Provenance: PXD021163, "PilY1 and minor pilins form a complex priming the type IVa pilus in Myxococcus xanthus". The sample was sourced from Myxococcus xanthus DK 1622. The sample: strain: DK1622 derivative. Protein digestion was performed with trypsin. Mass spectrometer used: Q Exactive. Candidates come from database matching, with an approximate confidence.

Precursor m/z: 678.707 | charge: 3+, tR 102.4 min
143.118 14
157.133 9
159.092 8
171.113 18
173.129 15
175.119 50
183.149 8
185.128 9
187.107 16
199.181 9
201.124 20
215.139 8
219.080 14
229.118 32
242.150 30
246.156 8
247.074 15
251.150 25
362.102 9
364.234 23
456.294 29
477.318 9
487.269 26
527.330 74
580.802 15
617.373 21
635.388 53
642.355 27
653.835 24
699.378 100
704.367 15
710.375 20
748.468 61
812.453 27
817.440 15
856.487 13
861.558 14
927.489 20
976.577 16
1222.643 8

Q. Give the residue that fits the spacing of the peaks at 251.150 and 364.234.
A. The observed gap, 113.084, agrees with the residue mass of leucine or isoleucine (L/I), 113.084.

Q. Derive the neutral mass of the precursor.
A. 2033.099 Da. Working: subtract the proton mass 1.00728 from the m/z, then multiply by 3.

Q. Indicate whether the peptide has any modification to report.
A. The answer is no.

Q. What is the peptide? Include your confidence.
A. LHIISAIIDMDLGDAPLAR
Assignment confidence: very strong

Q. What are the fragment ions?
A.
- y(7), 699.38
- y(5), 527.33
- b(7), 748.47
- b(6), 635.39
- y(1), 175.12
- ID internal, 229.12
- y(4), 456.29
- y(8), 812.45
- y(6), 642.36
- b(2), 251.15
- b(3), 364.23
- b(6)-H2O, 617.37
- IS internal, 201.12
- y(9), 927.49
- LG internal, 171.11
- b(9), 976.58
- IS-CO internal, 173.13
- DM internal, 247.07
- DM-CO internal, 219.08
- b(8), 861.56
- LG-CO internal, 143.12
- AI internal, 185.13
- DMD internal, 362.10
- AI-CO internal, 157.13
- b(4), 477.32
- b(11), 1222.64
- y(2), 246.16

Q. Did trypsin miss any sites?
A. None were missed.

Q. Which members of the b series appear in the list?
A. b2, b3, b4, b6, b7, b8, b9 and b11.

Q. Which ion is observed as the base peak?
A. What appears at m/z 699.378 is y(7), namely the last 7 residues (GDAPLAR), charge 1+.